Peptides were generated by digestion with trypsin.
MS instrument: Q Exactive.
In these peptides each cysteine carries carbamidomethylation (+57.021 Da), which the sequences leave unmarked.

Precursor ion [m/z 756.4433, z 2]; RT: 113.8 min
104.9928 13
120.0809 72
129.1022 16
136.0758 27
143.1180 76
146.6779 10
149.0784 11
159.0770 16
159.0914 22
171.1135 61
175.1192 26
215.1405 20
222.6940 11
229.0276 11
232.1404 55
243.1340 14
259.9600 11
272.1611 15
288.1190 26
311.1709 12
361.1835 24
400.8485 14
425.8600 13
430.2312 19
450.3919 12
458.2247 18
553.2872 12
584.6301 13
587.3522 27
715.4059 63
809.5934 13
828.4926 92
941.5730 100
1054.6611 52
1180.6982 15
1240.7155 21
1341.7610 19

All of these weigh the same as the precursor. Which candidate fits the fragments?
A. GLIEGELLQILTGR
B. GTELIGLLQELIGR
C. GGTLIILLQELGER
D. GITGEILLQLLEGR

Option: D; peptide: GITGEILLQLLEGR. Matching b and y ions: 4 for A, 8 for B, 2 for C and 13 for D.

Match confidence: 0.99
Explained peaks:
y8 941.57
y7 828.49
a2 143.12
y6 715.41
b2 171.11
y2 232.14
y9 1054.66
y5 587.35
internal-TGE 288.12
y1 175.12
y3 361.18
y11 1240.72
internal-IT 215.14
y12 1341.76
a5 430.23
b5 458.22
internal-TG 159.08
b3 272.16
internal-EI 243.13
b4-H2O 311.17